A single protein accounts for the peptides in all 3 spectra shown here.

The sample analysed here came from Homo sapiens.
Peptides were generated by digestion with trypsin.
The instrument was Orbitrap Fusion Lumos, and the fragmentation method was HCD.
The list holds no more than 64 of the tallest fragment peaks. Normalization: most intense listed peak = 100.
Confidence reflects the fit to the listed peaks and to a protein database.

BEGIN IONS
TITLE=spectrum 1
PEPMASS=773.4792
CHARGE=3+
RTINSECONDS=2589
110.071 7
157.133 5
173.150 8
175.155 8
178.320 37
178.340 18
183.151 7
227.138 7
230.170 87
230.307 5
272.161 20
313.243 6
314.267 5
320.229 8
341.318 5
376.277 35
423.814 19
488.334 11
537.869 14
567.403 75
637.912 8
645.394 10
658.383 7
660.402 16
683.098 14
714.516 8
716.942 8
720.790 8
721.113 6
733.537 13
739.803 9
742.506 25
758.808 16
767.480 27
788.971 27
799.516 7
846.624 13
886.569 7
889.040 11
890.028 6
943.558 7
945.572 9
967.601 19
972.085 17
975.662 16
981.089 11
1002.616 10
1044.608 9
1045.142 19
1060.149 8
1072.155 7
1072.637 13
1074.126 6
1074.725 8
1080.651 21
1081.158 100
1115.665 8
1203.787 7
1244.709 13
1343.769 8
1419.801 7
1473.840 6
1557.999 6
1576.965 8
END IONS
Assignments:
* 376.277 = y1
* 733.537 = y2
* 846.624 = y3
* 423.814 = y3 2+
* 975.662 = y4
* 488.334 = y4 2+
* 1074.725 = y5
* 537.869 = y5 2+
* 1203.787 = y6
* 637.912 = y7 2+
* 716.942 = y9 2+
* 788.971 = y11 2+
* 967.601 = y12 2+
* 683.098 = y13 3+
* 720.790 = y14 3+
* 739.803 = y15 3+
* 272.161 = b3
* 742.506 = b5
* 799.516 = b6
* 886.569 = b7
* 1115.665 = b10
* 1244.709 = b11
* 1343.769 = b12
* 972.085 = b15 2+
* 1072.155 = y14-NH3 2+
* 767.480 = precursor-H2O 3+
* 230.170 = intact tag
Peptide: TGLIK(tmt)GSGTAEVELK(tmt)K(tmt) (high, 99%)

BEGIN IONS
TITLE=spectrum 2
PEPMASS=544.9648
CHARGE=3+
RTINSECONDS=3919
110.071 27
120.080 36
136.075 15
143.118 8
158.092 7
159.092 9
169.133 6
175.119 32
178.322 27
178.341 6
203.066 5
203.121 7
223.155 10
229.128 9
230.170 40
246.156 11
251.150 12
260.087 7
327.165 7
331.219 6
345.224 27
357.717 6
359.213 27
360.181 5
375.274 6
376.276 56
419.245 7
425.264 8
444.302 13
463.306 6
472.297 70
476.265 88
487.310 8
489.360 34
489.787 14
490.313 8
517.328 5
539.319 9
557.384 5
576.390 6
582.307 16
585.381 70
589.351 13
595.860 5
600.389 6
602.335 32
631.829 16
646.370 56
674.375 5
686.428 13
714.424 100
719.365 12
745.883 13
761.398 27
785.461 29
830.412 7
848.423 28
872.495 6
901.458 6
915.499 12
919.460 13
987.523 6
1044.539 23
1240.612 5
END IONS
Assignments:
* 175.119 = y1
* 246.156 = y2
* 345.224 = y3
* 476.265 = y4
* 589.351 = y5
* 646.370 = y6
* 761.398 = y7
* 848.423 = y8
* 919.460 = y9
* 359.213 = b1
* 472.297 = b2
* 585.381 = b3
* 714.424 = b4
* 785.461 = b5
* 872.495 = b6
* 987.523 = b7
* 1044.539 = b8
* 158.092 = y1-NH3
* 229.128 = y2-NH3
* 830.412 = y8-H2O
* 901.458 = y9-H2O
* 331.219 = a1
* 444.302 = a2
* 557.384 = a3
* 686.428 = a4
* 203.066 = int. SD
* 260.087 = int. SDG
* 230.170 = intact tag
Peptide: (tmt)-EILEASDGIMVAR (high, 99%)

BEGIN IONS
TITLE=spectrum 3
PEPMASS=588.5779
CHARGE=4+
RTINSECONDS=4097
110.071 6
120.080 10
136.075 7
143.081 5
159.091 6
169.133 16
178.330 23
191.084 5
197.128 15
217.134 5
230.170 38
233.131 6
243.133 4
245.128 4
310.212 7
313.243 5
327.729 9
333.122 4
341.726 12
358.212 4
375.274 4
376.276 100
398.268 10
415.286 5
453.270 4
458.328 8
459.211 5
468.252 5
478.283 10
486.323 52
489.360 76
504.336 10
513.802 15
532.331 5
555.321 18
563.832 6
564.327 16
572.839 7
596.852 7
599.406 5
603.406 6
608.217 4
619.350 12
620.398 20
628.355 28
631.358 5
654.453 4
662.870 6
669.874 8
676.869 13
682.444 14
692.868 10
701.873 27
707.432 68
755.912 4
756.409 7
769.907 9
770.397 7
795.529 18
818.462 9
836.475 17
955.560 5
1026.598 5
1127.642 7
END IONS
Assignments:
* 376.276 = y1
* 489.360 = y2
* 620.398 = y3
* 707.432 = y4
* 836.475 = y5
* 486.323 = b3
* 682.444 = b5
* 341.726 = b5 2+
* 795.529 = b6
* 398.268 = b6 2+
* 955.560 = b7
* 478.283 = b7 2+
* 1026.598 = b8
* 513.802 = b8 2+
* 1127.642 = b9
* 564.327 = b9 2+
* 628.355 = b10 2+
* 701.873 = b11 2+
* 818.462 = y5-H2O
* 555.321 = b9-H2O 2+
* 619.350 = b10-H2O 2+
* 692.868 = b11-H2O 2+
* 458.328 = a3
* 654.453 = a5
* 169.133 = int. PV-CO
* 197.128 = int. PV
* 243.133 = int. LE
* 310.212 = int. PVI
* 333.122 = int. C(cam)AT
* 415.286 = int. GK(tmt)
* 230.170 = intact tag
Peptide: AGK(tmt)PVIC(cam)ATQM(ox)LESMIK(tmt) (high, 99%)

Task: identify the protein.
Pyruvate kinase PKM (PKM, P14618).

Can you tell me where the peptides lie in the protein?
TGLIKGSGTAEVELKK (121-136), EILEASDGIMVAR (282-294), AGKPVICATQMLESMIK (320-336).

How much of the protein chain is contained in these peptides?
Coverage by residue: 46 of 531 (9%).